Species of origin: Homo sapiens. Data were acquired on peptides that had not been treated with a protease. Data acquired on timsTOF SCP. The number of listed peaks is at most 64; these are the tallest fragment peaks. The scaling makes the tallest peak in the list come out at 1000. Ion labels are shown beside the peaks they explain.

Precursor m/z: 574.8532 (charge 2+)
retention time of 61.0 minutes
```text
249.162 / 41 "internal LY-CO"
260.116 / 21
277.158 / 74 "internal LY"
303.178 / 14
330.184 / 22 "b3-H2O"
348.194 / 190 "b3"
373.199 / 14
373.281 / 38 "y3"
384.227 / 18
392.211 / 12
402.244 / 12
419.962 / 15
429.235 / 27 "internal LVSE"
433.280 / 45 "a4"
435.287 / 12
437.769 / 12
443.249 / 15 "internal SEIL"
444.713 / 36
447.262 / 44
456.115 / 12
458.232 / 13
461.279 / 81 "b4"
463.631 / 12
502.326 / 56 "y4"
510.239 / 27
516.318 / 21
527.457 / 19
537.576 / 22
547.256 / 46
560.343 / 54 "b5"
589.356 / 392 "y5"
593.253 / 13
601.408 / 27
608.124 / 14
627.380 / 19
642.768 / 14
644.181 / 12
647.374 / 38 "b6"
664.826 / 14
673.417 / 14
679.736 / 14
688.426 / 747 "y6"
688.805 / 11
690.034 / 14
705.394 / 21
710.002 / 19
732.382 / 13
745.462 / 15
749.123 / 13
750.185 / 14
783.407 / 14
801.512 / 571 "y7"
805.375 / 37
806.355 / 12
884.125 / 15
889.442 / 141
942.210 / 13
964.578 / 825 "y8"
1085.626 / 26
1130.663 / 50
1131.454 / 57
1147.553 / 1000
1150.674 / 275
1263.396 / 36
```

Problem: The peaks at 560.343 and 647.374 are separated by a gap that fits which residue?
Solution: The gap equals 87.031 and corresponds to serine (S), which has a residue mass of 87.032.

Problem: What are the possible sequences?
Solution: ALYLVSEILK
P(correct): 0.99

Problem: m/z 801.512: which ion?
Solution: What appears at m/z 801.512 is y7, namely the last 7 residues (LVSEILK), charge 1+.

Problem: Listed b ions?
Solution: b3, b4, b5 and b6.